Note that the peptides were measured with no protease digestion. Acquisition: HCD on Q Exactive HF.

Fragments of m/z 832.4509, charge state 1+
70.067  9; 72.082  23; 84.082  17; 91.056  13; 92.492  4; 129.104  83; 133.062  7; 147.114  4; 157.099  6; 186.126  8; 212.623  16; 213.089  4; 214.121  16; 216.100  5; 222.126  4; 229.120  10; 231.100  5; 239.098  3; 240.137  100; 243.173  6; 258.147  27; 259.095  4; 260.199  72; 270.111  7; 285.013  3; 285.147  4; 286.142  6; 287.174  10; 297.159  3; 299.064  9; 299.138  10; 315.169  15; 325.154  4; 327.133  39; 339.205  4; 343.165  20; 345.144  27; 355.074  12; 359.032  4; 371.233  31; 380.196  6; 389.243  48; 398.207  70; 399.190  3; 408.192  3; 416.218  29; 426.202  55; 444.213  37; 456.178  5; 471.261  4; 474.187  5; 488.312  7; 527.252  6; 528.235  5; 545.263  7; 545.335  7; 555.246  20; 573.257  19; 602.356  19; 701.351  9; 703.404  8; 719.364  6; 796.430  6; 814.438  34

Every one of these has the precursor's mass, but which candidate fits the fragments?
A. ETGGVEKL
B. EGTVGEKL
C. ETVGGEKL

Final answer: A, ETGGVEKL.

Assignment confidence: firm, 99%
Fragment assignments: [(260.199, "y2+ +KL"), (389.243, "y3+ +E"), (488.312, "y4+ +V"), (545.335, "y5+ +G"), (602.356, "y6+ +G"), (703.404, "y7+ +T"), (231.100, "b2+ +ET"), (345.144, "b4+ +GG"), (444.213, "b5+ +V"), (573.257, "b6+ +E"), (701.351, "b7+ +K"), (371.233, "y3-H2O+"), (327.133, "b4-H2O+"), (426.202, "b5-H2O+"), (555.246, "b6-H2O+"), (416.218, "a5+"), (545.263, "a6+"), (814.438, "p-H2O+"), (129.104, "int GV-CO"), (157.099, "int GV"), (214.121, "int GGV"), (216.100, "int TGG"), (229.120, "int VE"), (240.137, "int EK-H2O"), (258.147, "int EK"), (286.142, "int GVE"), (315.169, "int TGGV"), (343.165, "int GGVE"), (72.082, "imm(V)"), (84.082, "imm(K-NH3)")]